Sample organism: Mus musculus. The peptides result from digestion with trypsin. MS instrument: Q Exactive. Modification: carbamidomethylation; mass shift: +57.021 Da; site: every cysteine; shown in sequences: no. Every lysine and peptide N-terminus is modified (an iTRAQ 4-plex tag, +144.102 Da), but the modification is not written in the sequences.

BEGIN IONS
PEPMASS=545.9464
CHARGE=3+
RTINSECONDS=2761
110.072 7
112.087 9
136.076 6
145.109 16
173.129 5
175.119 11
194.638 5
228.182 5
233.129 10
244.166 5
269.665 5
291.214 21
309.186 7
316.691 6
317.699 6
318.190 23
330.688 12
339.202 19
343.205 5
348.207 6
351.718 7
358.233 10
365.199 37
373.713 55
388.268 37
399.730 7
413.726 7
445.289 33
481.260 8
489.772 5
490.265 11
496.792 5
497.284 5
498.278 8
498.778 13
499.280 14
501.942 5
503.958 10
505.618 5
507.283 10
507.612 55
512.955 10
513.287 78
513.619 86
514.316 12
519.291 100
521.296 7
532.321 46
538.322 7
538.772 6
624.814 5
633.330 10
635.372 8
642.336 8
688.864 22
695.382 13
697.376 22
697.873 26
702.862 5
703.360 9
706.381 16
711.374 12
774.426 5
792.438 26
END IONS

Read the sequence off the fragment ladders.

Precursor neutral mass is 1634.817 Da (m/z 545.9464, charge state 3+).

y series, C-terminal residue first, counted from water plus a proton (19.018):
y1 291.214: +272.196 = K(+144.10)
y2 388.268: +97.054 = P
y3 445.289: +57.021 = G
y4 532.321: +87.032 = S
y5 695.382: +163.061 = Y
y6 792.438: +97.056 = P
From the last y ion to the intact peptide (MH+): 843.39 = a gap that this step does not resolve

b-ion series, N-terminus onward, starting at 1.007 (a proton):
b2 358.233: +357.226 = possibly G + R, or N + V, after taking off the terminal +144.10 (order not shown)
b3 521.296: +163.063 = Y

The complement of y 792.438 lies 323.10 from b 521.296: possibly C(+57.02) + Y (order not shown)

Combined: [357.226]Y[323.10]PYSGPK. These steps give only the mass of each gap.

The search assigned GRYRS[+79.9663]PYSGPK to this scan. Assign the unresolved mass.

[+144.1021]-GR weighs 357.225, for the gap of 357.226.
RS[+79.9663] weighs 323.099, for the gap of 323.10.
The peptide's calculated mass is 1634.817 Da.

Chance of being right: 0.99
Assigned peaks: 112.087 = immonium R-NH3; 136.076 = immonium Y; 145.109 = intact tag; 194.638 = y2²⁺; 291.214 = y1; 330.688 = b4-NH3²⁺; 339.202 = b4²⁺; 358.233 = b2; 373.713 = b5-H3PO4²⁺; 388.268 = y2; 445.289 = y3; 513.287 = p-H3PO4³⁺; 513.619 = p-H3PO4³⁺ isotope; 514.316 = y4-H2O; 521.296 = b3; 532.321 = y4; 695.382 = y5; 774.426 = y6-H2O; 792.438 = y6